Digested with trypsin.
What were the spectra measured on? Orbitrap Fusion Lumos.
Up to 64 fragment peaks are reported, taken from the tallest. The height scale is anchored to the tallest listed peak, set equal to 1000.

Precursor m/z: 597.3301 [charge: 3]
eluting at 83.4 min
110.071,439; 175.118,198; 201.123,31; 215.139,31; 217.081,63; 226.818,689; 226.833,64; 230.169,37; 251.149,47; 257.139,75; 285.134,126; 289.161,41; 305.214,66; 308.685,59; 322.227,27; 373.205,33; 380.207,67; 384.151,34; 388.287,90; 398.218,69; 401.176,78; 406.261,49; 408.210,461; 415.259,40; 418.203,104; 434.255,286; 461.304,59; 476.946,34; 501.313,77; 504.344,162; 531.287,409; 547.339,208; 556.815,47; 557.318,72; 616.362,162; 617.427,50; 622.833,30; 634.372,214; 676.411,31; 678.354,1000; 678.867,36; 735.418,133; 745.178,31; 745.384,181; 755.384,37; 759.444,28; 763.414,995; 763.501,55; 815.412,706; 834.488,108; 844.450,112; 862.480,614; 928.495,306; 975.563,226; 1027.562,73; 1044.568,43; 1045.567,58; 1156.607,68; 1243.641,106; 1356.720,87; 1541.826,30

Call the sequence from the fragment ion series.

The precursor is at m/z 597.3301, its charge is 3+, and its neutral mass is 1788.968 Da.

y series from the C-terminal end, starting value H2O + H+ (19.018):
y1 175.118: +156.100 = R
y3 418.203: +243.085 = a gap (could be D + Q, or E + N, or G + W, in either order)
y4 531.287: +113.084 = L/I
y5 678.354: +147.067 = F
y6 815.412: +137.058 = H
y7 928.495: +113.083 = L/I
y8 1027.562: +99.067 = V
y9 1156.607: +129.045 = E
y10 1243.641: +87.034 = S
y11 1356.720: +113.079 = L/I
How far from the last y ion to MH+? 433.26 = E with the terminal +304.21

Series: b; read from: N-terminus; start: a proton (1.007):
b1 434.255: +433.248 = E with the terminal +304.21
b2 547.339: +113.084 = L/I
b3 634.372: +87.033 = S
b4 763.414: +129.042 = E
b5 862.480: +99.066 = V
b6 975.563: +113.083 = L/I

These steps get as far as [TMTpro]-ELSEVLHFL<gap 243.085>R, leaving the gaps open. L = Leu or Ile.

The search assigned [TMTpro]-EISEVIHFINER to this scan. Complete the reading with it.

Gap 243.085 -> NE (243.086)
Peptide mass: 1788.969 Da (calculated).

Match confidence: confident, 99%
Peak labels: 110.071 Imm-H, 175.118 y1, 201.123 int. IS, 217.081 int. SE, 251.149 int. IH, 257.139 y4-H2O++, 285.134 int. HF, 305.214 intact tag, 398.218 int. IHF, 401.176 y3-NH3, 406.261 a1, 408.210 y6++, 418.203 y3, 434.255 b1, 531.287 y4, 547.339 b2, 556.815 b7++, 616.362 b3-H2O, 634.372 b3, 678.354 y5, 678.867 y11++, 735.418 a4, 763.414 b4, 815.412 y6, 834.488 a5, 862.480 b5, 928.495 y7, 975.563 b6, 1027.562 y8, 1156.607 y9, 1243.641 y10, 1356.720 y11